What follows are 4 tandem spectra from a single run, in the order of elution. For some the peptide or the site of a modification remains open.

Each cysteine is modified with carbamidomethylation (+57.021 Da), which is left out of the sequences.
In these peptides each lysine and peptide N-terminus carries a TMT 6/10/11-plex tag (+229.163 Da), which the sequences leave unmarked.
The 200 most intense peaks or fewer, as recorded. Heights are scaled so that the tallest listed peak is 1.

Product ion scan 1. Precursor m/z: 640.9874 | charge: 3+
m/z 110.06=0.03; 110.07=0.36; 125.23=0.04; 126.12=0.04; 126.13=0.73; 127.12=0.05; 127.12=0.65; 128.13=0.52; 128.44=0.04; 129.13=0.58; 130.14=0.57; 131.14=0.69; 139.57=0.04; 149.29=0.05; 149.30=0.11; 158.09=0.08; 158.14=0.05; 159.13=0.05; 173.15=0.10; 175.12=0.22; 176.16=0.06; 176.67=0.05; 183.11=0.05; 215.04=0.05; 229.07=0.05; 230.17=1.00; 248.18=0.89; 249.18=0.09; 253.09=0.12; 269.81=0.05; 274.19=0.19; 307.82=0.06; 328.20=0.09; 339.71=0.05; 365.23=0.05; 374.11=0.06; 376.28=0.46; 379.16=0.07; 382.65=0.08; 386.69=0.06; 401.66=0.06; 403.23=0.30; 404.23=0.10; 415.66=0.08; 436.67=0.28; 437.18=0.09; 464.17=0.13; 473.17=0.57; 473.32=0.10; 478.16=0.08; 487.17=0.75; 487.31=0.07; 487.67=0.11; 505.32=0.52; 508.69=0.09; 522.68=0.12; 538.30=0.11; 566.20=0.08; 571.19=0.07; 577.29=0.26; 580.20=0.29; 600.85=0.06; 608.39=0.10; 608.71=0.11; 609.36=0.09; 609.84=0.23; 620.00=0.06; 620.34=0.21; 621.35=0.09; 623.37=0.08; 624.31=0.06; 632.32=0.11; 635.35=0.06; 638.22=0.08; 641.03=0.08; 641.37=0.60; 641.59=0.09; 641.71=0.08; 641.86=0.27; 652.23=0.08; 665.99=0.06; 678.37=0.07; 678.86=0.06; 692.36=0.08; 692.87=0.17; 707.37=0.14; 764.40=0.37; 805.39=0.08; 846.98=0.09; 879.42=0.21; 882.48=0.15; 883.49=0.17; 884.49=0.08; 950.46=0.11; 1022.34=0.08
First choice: not identified

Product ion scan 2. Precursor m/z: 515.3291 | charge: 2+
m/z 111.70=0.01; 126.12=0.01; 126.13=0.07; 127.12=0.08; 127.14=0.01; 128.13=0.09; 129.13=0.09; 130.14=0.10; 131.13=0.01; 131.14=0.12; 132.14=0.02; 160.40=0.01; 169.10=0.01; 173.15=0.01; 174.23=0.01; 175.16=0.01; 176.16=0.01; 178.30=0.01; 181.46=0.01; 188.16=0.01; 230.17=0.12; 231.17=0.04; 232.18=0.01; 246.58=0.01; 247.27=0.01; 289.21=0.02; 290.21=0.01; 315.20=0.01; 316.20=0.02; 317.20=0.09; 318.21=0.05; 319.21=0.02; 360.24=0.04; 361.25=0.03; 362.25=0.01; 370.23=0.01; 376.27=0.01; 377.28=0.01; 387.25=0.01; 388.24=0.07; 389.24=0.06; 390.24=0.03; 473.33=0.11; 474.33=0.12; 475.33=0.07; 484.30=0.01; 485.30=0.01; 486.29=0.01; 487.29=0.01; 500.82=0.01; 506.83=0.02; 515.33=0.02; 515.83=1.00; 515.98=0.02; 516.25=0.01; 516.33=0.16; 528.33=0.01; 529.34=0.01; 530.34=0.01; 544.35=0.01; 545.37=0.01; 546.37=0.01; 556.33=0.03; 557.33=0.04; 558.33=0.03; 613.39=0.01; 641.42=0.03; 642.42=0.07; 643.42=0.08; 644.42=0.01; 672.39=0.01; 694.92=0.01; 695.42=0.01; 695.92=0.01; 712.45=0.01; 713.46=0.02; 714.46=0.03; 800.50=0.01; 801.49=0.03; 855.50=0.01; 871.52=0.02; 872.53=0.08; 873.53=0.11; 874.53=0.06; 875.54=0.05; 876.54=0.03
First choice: unknown

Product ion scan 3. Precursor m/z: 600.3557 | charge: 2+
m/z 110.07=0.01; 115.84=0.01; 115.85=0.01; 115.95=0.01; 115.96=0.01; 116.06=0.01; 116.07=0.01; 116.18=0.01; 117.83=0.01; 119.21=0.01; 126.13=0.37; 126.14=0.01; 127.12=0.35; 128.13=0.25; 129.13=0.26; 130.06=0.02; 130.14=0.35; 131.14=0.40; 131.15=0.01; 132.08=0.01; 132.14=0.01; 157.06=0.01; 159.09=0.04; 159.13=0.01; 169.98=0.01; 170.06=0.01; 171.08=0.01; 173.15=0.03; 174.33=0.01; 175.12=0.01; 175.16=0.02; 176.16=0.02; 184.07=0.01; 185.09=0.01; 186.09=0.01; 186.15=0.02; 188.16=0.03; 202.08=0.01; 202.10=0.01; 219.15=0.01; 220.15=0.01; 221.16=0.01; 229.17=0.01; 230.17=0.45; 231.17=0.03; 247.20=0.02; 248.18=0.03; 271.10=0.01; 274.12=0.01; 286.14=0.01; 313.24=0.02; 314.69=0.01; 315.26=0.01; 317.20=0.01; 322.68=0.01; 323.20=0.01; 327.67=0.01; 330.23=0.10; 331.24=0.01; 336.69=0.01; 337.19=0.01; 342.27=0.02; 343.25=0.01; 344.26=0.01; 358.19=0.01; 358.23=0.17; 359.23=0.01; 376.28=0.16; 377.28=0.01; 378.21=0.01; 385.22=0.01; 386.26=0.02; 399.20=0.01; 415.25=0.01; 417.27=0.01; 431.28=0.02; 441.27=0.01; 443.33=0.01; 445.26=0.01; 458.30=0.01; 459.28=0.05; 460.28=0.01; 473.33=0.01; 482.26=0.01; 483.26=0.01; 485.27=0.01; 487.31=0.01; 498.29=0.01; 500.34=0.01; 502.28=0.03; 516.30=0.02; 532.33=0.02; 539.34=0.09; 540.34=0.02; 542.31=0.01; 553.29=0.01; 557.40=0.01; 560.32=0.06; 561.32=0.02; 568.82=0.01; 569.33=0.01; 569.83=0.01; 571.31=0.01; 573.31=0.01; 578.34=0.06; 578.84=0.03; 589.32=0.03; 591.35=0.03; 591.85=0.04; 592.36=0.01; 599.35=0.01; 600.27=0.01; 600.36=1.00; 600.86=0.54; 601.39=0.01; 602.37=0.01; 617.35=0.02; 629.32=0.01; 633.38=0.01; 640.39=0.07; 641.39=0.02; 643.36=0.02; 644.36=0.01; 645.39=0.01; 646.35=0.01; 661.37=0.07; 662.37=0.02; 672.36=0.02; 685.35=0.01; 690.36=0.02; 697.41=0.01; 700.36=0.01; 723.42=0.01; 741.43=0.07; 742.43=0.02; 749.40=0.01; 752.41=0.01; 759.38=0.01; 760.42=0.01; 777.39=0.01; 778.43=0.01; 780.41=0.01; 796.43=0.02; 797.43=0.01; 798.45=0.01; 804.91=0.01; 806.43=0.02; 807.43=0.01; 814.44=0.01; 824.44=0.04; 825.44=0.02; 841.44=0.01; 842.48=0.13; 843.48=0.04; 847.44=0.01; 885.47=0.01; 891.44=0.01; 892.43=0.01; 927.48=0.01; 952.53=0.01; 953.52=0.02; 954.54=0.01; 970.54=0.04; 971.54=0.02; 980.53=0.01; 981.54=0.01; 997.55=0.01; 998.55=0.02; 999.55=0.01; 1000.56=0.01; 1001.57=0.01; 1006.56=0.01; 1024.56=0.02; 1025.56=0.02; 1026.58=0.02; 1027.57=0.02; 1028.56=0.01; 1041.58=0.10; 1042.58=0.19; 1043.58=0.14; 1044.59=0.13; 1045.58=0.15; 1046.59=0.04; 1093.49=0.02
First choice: none found

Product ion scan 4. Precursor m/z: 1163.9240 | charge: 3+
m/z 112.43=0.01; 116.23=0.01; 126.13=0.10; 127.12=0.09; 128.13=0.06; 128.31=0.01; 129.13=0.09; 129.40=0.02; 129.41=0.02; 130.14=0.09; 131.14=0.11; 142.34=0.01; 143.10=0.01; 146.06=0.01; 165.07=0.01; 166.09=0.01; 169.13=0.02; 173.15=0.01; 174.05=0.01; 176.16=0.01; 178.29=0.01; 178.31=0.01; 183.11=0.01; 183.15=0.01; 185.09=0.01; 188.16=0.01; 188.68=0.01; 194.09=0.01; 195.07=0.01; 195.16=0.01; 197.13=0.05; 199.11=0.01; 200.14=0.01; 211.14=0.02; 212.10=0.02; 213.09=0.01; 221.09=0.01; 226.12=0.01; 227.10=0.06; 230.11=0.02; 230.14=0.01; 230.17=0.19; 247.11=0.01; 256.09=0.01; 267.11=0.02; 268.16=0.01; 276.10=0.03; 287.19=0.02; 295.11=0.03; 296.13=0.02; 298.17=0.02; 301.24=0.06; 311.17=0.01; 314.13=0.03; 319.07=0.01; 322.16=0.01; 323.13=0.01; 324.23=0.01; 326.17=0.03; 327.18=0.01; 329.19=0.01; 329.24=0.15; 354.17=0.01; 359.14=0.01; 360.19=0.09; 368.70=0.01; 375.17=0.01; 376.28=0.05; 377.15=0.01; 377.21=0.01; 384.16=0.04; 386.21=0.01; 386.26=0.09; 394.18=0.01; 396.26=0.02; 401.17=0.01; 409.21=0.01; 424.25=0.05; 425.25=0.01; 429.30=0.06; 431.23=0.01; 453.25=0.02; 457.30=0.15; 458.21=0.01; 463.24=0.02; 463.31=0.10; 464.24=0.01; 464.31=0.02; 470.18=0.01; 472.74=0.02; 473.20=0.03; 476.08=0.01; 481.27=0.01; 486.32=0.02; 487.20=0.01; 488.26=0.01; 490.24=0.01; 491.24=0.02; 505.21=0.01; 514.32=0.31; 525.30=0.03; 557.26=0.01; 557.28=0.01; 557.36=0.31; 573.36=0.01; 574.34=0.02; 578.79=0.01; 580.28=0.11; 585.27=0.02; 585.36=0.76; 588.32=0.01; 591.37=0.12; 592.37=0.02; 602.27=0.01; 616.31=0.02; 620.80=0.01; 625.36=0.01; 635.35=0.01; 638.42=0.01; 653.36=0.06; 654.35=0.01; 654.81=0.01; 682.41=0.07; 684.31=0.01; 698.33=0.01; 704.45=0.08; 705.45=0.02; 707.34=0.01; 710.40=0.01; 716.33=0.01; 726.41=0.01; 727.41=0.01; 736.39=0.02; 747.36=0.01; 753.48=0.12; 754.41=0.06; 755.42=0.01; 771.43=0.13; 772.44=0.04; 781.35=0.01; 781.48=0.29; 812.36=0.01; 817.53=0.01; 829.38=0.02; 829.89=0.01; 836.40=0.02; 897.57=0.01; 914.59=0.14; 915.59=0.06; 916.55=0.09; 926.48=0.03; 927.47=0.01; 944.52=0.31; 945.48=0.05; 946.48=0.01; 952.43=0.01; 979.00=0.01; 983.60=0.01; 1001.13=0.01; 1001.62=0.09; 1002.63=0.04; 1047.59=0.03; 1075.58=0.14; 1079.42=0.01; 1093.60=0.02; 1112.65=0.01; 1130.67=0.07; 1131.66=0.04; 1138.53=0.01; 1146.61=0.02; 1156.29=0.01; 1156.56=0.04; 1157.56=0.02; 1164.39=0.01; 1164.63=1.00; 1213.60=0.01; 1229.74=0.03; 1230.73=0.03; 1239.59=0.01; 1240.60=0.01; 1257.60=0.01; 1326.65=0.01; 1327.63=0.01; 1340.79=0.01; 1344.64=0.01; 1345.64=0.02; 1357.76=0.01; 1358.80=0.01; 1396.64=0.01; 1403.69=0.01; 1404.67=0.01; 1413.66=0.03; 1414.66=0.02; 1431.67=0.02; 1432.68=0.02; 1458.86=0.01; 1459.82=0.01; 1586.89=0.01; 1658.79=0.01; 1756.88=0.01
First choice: no confident match

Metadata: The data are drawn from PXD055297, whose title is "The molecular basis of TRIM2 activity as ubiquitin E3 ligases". The study covers Homo sapiens and Mus musculus. Recorded for this sample: method: TMT isobaric labelling, high pH reversed-phase fractionation, nanoLC-MS/MS DDA; fraction: fraction 11. Peptides were generated by digestion with trypsin. For these spectra the fragmentation method was HCD.